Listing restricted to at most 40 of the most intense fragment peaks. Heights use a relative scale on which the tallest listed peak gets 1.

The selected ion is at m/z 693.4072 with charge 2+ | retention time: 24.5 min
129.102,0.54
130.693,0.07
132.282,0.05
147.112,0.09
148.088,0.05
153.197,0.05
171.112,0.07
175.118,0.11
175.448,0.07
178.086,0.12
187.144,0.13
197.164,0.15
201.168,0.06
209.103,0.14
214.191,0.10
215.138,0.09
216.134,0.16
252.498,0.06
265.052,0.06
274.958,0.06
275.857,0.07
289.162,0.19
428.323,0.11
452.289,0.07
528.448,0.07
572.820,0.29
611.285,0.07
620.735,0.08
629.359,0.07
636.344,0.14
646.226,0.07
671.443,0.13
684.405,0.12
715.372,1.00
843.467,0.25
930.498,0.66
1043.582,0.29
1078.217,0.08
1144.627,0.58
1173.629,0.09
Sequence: KITISKPSIENR (secure, 99%)
Modified residues: none; Theoretical neutral mass: 1384.8038 Da; Intensity explained: 63%; Observed mass: 1384.800 Da
Peak labels: 175.118 -> y1+, 187.144 -> int. IT-CO, 214.191 -> a2+, 215.138 -> int. IT, 216.134 -> int. SK, 289.162 -> y2+, 572.820 -> y10++, 629.359 -> y11++, 671.443 -> b6+, 684.405 -> prec-H2O++, 715.372 -> y6+, 843.467 -> y7+, 930.498 -> y8+, 1043.582 -> y9+, 1144.627 -> y10+

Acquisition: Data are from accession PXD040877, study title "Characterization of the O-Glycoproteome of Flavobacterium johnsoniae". Sampled organism(s): Flavobacterium johnsoniae UW101. Digestion was done with trypsin. The measurements were made on Orbitrap Fusion Lumos.